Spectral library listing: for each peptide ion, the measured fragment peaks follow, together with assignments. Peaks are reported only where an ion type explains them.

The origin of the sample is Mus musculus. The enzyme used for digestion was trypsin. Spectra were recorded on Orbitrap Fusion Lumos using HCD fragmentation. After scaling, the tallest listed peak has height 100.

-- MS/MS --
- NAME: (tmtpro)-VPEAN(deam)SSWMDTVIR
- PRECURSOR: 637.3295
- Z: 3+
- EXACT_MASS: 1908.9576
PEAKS
102.05 <6> = Imm-E
158.09 <5> = y1-NH3
159.09 <49> = Imm-W
173.13 <4> = int(TV-CO)
175.12 <19> = y1
199.11 <4> = int(PE-CO)
201.12 <8> = int(TV)
217.08 <4> = int(DT)
227.10 <7> = int(PE)
271.18 <4> = y2-NH3
274.12 <4> = int(SW)
288.20 <6> = y2
298.14 <4> = int(PEA)
305.21 <12> = tag ion
376.29 <10> = a1
404.28 <100> = b1
413.17 <13> = int(PEAN(deam))
488.32 <23> = y4
603.35 <28> = y5
630.38 <31> = b3
701.41 <6> = b4
734.39 <41> = y6
798.43 <4> = b5-H2O
816.44 <10> = b5
920.47 <26> = y7
972.50 <15> = b7-H2O
990.50 <9> = b7
1007.50 <11> = y8
1094.53 <4> = y9
1209.54 <5> = y10
Match confidence: almost certain

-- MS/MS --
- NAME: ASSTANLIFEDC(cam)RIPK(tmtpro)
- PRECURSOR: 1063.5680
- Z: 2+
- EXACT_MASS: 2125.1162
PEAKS
159.08 <10> = b2
305.22 <11> = tag ion
329.15 <26> = b4-H2O
400.18 <18> = b5-H2O
451.32 <26> = y1
548.37 <100> = y2
645.32 <19> = b7
817.56 <14> = y4
890.50 <19> = y12 2+
977.59 <91> = y5
1092.62 <20> = y6
1221.66 <29> = y7
1351.69 <14> = y8-NH3
1368.72 <80> = y8
1465.66 <19> = b13
1481.81 <55> = y9
Match confidence: almost certain

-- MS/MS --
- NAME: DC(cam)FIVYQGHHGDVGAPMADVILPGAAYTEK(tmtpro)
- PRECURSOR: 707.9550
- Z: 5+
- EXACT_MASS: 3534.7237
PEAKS
102.05 <8> = Imm-E
110.07 <7> = Imm-H
120.08 <18> = Imm-F
136.08 <53> = Imm-Y
155.08 <25> = int(PG)
201.11 <8> = int(PM-CO)
226.12 <56> = int(GAP)
229.10 <10> = int(PM)
276.07 <30> = b2
281.68 <6> = y2-H2O 2+
297.16 <37> = int(PGAA)
300.14 <9> = int(APM)
305.21 <16> = tag ion
415.17 <52> = int(PMAD)
423.13 <36> = b3
451.32 <100> = y1
460.22 <6> = int(PGAAY)
514.24 <8> = int(PMADV)
536.22 <21> = b4
561.81 <13> = y8-H2O 2+
562.35 <10> = y2-H2O
570.82 <21> = y8 2+
580.36 <49> = y2
627.36 <7> = y9 2+
635.28 <6> = b5
681.41 <50> = y3
715.30 <8> = b12 2+
793.35 <13> = b14 2+
819.87 <6> = b15-H2O 2+
826.47 <9> = y13 2+
828.87 <48> = b15 2+
844.47 <21> = y4
915.51 <11> = y5
1035.94 <40> = b19 2+
1085.47 <10> = b20 2+
1656.72 <16> = b15
Match confidence: almost certain